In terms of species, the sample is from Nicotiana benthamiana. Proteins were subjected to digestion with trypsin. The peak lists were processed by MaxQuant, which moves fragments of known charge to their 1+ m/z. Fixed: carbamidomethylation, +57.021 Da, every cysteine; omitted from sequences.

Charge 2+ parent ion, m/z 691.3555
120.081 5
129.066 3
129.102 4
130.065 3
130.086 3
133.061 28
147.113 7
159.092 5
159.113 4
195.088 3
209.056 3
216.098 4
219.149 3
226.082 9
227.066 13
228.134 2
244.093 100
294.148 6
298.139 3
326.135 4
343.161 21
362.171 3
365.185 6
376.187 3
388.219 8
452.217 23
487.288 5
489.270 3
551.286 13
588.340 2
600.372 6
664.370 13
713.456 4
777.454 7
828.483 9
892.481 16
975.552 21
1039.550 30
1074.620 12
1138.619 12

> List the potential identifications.
DQVFDILVSAM[Oxidation]K
Confidence: very strong, 99%

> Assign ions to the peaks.
120.08 imm(F) | 129.10 y1-H2O+ | 130.09 y1-NH3+ | 147.11 y1+ | 216.10 a2+ | 226.08 b2-H2O+ | 227.07 b2-NH3+ | 228.13 QV internal | 244.09 b2+ | 294.15 y2+ | 326.14 b3-NH3+ | 343.16 b3+ | 362.17 VFD internal | 365.19 y3+ | 376.19 FDI internal | 388.22 y4-CH4SO+ | 452.22 y4+ | 487.29 y5-CH4SO+ | 489.27 FDIL internal | 551.29 y5+ | 600.37 y6-CH4SO+ | 664.37 y6+ | 713.46 y7-CH4SO+ | 777.45 y7+ | 828.48 y8-CH4SO+ | 892.48 y8+ | 975.55 y9-CH4SO+ | 1039.55 y9+ | 1074.62 y10-CH4SO+ | 1138.62 y10+

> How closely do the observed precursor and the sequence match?
The calculated value is m/z 691.3552, and the resulting error is +0.4 ppm.

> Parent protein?
Uncharacterized protein LOC104239125 (LOC104239125, A0A1U7XM47, Nicotiana sylvestris), residues 206 to 217; it is shared, with other genes numbering 2.

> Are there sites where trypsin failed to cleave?
No site was missed.

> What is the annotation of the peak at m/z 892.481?
That peak, m/z 892.481, is y8+: the last 8 residues (DILVSAMK), charge 1+.